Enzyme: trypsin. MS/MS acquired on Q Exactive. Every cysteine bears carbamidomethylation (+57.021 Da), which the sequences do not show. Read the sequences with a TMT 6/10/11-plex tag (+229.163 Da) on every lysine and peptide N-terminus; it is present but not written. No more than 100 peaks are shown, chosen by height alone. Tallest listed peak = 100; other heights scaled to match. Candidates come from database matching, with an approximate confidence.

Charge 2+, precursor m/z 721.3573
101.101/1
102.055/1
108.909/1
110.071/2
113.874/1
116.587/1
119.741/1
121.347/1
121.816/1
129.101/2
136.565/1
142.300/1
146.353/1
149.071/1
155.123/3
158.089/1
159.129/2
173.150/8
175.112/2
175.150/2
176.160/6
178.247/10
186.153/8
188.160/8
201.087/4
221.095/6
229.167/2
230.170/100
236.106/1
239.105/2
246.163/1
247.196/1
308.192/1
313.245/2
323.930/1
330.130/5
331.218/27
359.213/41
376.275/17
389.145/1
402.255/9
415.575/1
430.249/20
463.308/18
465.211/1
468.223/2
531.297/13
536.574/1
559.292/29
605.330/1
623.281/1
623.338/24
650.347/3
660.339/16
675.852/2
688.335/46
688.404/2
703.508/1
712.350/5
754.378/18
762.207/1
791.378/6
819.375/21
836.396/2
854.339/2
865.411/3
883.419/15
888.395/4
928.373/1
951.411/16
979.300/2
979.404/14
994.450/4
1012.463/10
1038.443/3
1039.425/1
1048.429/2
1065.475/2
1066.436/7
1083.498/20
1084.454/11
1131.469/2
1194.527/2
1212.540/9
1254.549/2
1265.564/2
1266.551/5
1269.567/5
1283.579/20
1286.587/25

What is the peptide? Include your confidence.
EAEEMCSK [confident, 99%]

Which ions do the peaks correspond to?
102.06 (imm. E), 201.09 (internal AE), 230.17 (cleaved tag), 330.13 (internal AEE), 331.22 (a1), 359.21 (b1), 376.28 (y1), 402.26 (a2), 430.25 (b2), 463.31 (y2), 531.30 (a3), 559.29 (b3), 605.33 (y3-H2O), 623.34 (y3), 660.34 (a4), 688.34 (b4), 712.35 (prec-H2O(2+)), 754.38 (y4), 791.38 (a5), 819.38 (b5), 865.41 (y5-H2O), 883.42 (y5), 951.41 (a6), 979.40 (b6), 994.45 (y6-H2O), 1012.46 (y6), 1038.44 (a7), 1048.43 (b7-H2O), 1066.44 (b7), 1083.50 (y7)

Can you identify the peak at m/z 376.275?
The ion y1 gives the peak at m/z 376.275; it corresponds to the last residue (K), charge 1+.

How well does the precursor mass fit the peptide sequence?
Error in ppm: +0.4 (calculated m/z 721.3570).

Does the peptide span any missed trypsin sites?
No missed cleavages.

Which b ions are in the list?
b1, b2, b3, b4, b5, b6 and b7.